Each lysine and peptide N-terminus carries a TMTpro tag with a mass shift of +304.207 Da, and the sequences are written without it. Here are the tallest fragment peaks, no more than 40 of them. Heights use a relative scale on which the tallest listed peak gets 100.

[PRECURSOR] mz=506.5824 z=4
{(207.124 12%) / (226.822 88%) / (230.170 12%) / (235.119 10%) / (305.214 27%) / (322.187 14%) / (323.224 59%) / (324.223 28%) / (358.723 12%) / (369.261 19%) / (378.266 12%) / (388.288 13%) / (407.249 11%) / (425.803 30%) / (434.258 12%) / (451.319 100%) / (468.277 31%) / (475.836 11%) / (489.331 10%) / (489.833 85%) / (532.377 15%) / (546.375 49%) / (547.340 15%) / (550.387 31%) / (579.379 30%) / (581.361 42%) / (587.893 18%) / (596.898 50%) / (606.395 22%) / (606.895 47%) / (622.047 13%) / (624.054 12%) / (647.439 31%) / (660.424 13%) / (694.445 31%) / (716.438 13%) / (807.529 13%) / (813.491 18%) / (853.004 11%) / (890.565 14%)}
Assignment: KLQLTPSPVK
ID confidence: firm
Mods: only the fixed ones
Formula: C75[13C]21H166N16[15N]6O23
Calculated monoisotopic mass: 2022.3023 Da
Mass error: -0.9 ppm
Intensity explained: 45%
Backbone bonds with an ion: 8 of 9
Neutral mass: 2022.300 Da
Stretches of unproven order: P6-S7
Labelled peaks:
y1: 451.319
b3^2: 489.833
b5^2: 596.898
b4^2: 546.375
y2: 550.387
y3: 647.439
b2^2: 425.803
y3^2: 324.223
intact tag: 305.214
b1^2: 369.261
b5-18^2: 587.893
y2-18: 532.377

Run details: Sample species: Bdellovibrio bacteriovorus HD100. The sample: strain: HD100 and K-12 MG1655; material: cell pellet; genotype: wild type; medium: Ca/HEPES buffer. Protease: trypsin. The peptides were measured on Orbitrap Fusion Lumos.